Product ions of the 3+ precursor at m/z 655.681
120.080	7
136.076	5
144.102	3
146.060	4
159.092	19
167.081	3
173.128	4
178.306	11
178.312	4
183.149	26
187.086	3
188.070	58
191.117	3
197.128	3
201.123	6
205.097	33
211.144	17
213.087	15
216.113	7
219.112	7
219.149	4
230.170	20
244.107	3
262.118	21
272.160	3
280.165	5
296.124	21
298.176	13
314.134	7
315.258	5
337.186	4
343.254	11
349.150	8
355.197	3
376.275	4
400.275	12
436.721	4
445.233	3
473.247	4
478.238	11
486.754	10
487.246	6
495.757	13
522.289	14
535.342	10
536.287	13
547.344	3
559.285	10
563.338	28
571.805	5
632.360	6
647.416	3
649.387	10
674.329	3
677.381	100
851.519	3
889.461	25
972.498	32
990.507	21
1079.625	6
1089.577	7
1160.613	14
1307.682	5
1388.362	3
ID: (+229.16)-IGYNPDTVAFVPISGW
Posterior probability: 99%
PTMs: a TMT 6/10/11-plex tag on the N-terminus | Molecular formula: C91[13C]4H138N19[15N]O25 | Intensity explained: 72% | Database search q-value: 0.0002 | Source protein: Elongation factor 1-alpha 1 (Eef1a1, P10126) | Protein's organism: Mus musculus
Fragment assignments: imm F = 120.080, imm Y = 136.076, imm W = 159.092, internal-TV-CO = 173.128, internal-PI-CO = 183.149, y1-H2O = 187.086, internal-AF-CO = 191.117, internal-VP = 197.128, internal-TV = 201.123, y1 = 205.097, internal-PI = 211.144, internal-PD = 213.087, internal-AF = 219.112, cleaved tag = 230.170, y2-H2O = 244.107, y2 = 262.118, internal-TVA = 272.160, internal-PIS-H2O = 280.165, internal-PDT-H2O = 296.124, internal-PIS = 298.176, internal-PDT = 314.134, a1 = 315.258, b1 = 343.254, y3 = 349.150, internal-PISG = 355.197, b2 = 400.275, a3 = 535.342, y5 = 559.285, b3 = 563.338, a4 = 649.387, b4 = 677.381, b6 = 889.461, b7-H2O = 972.498, b7 = 990.507, b8 = 1089.577, b9 = 1160.613, b10 = 1307.682

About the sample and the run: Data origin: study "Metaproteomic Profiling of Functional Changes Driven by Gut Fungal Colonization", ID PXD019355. In terms of species, the sample is from Mus musculus. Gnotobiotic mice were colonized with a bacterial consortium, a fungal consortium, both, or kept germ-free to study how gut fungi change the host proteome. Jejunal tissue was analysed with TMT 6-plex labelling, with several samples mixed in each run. Recorded for this sample: material: jejunal tissue. Peptides were generated by digestion with trypsin. The spectra come from Orbitrap Fusion Lumos, and fragmentation was by HCD.